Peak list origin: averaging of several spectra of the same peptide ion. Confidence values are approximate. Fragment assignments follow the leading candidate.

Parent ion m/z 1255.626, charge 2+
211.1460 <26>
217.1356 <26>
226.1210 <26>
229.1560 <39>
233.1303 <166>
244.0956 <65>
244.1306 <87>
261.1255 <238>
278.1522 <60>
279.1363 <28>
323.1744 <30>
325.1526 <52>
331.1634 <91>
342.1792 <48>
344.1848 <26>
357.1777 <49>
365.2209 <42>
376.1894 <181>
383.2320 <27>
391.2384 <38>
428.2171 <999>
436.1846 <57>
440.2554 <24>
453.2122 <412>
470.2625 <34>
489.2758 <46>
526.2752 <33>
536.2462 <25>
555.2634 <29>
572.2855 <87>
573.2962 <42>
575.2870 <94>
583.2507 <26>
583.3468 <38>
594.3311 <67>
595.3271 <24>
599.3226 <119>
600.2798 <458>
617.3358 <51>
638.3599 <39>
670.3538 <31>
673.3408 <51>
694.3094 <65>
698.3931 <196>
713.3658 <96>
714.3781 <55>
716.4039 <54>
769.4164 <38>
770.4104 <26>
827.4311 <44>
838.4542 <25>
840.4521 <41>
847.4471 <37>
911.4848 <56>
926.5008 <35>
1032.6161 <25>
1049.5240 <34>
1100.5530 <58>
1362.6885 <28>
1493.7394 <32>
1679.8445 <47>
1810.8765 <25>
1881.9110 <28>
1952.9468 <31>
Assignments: y4 536.2462, y12-NH3(2+) 673.3408, y6 694.3094, y9 1049.5240, b13 1362.6885
Plausible peptides: {"IIEAVAAM(ox)SVM(ox)DVVELISAMEEK": "60%"}

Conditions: This one is from Escherichia coli. The fragmentation method was HCD.